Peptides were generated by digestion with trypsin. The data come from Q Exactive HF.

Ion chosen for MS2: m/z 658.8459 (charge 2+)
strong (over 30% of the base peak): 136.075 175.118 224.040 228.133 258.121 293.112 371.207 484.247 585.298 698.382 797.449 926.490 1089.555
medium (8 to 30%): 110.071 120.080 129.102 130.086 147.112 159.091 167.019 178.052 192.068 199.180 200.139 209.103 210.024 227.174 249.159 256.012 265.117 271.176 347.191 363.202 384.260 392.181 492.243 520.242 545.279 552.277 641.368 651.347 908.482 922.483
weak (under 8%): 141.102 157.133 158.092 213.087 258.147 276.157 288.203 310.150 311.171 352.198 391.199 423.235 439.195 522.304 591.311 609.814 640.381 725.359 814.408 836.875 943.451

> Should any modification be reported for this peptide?
No, none.

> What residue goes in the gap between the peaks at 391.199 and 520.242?
The distance between the peaks is 129.043, which fits the residue mass of glutamate (E), 129.043.

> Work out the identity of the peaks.
110.07 imm. H, 129.10 y1-H2O+, 130.09 y1-NH3+, 136.08 imm. Y, 147.11 y1+, 200.14 a3+, 209.10 internal HA, 228.13 b3+, 258.15 y2-H2O+, 265.12 internal YE-CO, 276.16 y2+, 293.11 internal YE, 310.15 internal THA, 347.19 y3+, 352.20 internal LTH, 363.20 a4+, 391.20 b4+, 392.18 internal YEV, 423.24 internal LTHA, 439.20 internal THAE, 484.25 y4+, 492.24 a5+, 520.24 b5+, 545.28 y9++, 585.30 y5+, 698.38 y6+, 797.45 y7+, 908.48 y8-H2O+, 926.49 y8+, 1089.56 y9+

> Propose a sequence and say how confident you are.
GGIYEVLTHAEK 99%

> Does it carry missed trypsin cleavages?
Count: 0.

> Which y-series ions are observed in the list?
y1, y2, y3, y4, y5, y6, y7, y8 and y9.

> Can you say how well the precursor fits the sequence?
theoretical_mz=658.8459; error=0.0 ppm.

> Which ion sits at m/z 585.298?
m/z 585.298 is due to y5+, that is, the last 5 residues (THAEK), charge 1+.